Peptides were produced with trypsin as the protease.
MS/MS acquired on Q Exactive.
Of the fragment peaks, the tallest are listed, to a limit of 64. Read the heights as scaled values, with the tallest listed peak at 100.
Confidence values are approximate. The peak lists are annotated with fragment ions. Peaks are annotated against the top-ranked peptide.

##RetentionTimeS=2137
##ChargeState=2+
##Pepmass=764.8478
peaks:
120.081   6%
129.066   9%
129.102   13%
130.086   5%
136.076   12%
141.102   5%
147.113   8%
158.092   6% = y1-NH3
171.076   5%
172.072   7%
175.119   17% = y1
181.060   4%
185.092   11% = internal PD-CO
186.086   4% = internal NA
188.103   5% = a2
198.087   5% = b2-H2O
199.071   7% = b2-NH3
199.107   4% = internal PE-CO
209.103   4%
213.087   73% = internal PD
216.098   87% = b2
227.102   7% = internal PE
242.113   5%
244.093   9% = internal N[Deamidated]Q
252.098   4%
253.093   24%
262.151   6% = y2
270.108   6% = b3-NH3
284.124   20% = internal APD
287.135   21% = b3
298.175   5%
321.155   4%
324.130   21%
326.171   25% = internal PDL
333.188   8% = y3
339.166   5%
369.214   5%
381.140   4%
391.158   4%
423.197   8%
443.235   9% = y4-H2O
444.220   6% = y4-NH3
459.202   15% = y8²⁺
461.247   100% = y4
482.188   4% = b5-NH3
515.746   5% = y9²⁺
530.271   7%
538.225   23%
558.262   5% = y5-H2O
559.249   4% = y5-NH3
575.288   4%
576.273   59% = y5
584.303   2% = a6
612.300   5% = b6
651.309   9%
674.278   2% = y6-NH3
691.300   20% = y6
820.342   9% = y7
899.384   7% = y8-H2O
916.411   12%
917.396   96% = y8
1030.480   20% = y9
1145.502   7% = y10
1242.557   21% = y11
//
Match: TNAPDLPEDN[Deamidated]QASR [98%]
Modifications: deamidation on N10 | Elemental formula: C61H97N19O27 | Error: +0.6 ppm | Matched intensity: 76% | Cleavages seen: 12 of 13 | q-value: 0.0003 | Precursor neutral mass: 1527.681 Da